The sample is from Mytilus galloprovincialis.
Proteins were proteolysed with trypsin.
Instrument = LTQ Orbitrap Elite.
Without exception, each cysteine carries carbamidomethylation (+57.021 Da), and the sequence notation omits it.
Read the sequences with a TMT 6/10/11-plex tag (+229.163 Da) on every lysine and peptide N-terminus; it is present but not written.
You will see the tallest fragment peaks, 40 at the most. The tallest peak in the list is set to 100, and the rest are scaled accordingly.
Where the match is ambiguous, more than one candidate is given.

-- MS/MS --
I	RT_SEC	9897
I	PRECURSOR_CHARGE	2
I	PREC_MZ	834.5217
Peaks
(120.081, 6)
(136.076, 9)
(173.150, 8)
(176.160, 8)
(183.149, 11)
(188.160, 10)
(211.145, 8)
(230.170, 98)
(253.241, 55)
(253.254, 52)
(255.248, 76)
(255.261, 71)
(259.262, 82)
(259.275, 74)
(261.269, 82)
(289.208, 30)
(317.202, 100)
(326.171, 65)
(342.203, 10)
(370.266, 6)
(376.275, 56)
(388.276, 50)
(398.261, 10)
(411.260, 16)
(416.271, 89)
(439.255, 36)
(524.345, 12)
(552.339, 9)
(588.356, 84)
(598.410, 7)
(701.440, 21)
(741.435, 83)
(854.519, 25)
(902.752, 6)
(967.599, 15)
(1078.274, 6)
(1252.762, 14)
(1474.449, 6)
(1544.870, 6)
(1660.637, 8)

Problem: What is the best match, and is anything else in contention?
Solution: SVPIDLLLPDK
Chance of being right: 0.99

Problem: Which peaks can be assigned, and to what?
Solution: 183.149 (internal-PI-CO), 211.145 (internal-PI), 230.170 (cleaved tag), 289.208 (a(1)), 317.202 (b(1)), 326.171 (internal-PID), 342.203 (internal-IDL), 376.275 (y(1)), 388.276 (a(2)), 398.261 (b(2)-H2O), 416.271 (b(2)), 439.255 (internal-PIDL), 552.339 (internal-PIDLL), 588.356 (y(3)), 701.440 (y(4)), 741.435 (b(5)), 854.519 (b(6)), 967.599 (b(7)), 1252.762 (y(9))